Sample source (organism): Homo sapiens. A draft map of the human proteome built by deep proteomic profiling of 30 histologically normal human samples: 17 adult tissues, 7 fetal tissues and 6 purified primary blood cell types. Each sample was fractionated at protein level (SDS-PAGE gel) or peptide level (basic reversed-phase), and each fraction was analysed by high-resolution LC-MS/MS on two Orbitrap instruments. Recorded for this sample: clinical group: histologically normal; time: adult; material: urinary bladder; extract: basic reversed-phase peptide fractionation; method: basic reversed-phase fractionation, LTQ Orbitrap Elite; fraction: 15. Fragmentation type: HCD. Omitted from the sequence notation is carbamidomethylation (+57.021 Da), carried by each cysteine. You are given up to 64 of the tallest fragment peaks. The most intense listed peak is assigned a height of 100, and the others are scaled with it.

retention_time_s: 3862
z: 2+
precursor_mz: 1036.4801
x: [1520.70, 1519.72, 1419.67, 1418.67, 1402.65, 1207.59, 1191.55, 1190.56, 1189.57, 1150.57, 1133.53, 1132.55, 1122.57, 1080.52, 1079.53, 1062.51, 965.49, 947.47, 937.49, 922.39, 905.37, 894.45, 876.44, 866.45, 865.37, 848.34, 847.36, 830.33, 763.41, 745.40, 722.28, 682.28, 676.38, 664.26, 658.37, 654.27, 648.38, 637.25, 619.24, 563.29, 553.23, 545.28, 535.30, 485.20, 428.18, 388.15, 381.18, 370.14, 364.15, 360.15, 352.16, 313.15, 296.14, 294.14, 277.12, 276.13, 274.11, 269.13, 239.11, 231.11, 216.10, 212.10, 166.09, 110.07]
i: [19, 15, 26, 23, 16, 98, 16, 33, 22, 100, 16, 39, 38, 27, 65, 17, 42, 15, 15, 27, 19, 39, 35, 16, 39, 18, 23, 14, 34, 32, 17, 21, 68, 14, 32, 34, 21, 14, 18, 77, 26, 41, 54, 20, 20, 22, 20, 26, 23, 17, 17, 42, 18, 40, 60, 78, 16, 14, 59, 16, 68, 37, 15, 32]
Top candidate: HTGPGILSMANAGPNTN[+0.9840]GSQF
Match confidence: 70%
Competing matches: HTGPGILSMANAGPN[+0.9840]TNGSQF (30%)
Observed mass: 2070.946 Da
Peak labels under the best match:
- immonium H, 110.07
- y1+, 166.09
- internal PN, 212.10
- internal NT, 216.10
- b2+, 239.11
- internal GPN, 269.13
- internal TN[+0.9840]G, 274.11
- y2-H2O+, 276.13
- y2-NH3+, 277.12
- y2+, 294.14
- b3+, 296.14
- internal PNT, 313.15
- y3-NH3+, 364.15
- y3+, 381.18
- internal NTN[+0.9840]G, 388.15
- internal PNTN[+0.9840], 428.18
- internal PNTN[+0.9840]G, 485.20
- a6+, 535.30
- b6-H2O+, 545.28
- y5+, 553.23
- b6+, 563.29
- y6-NH3+, 637.25
- a7+, 648.38
- y6+, 654.27
- b7-H2O+, 658.37
- b7+, 676.38
- b8-H2O+, 745.40
- b8+, 763.41
- y8-H2O+, 847.36
- y8-NH3+, 848.34
- y8+, 865.37
- a9+, 866.45
- b9-H2O+, 876.44
- b9+, 894.45
- y9-NH3+, 905.37
- y9+, 922.39
- a10+, 937.49
- b10-H2O+, 947.47
- b10+, 965.49
- b11+, 1079.53
- a12+, 1122.57
- b12-H2O+, 1132.55
- b12-NH3+, 1133.53
- b12+, 1150.57
- b13-H2O+, 1189.57
- b13-NH3+, 1190.56
- b13+, 1207.59
- b16+, 1519.72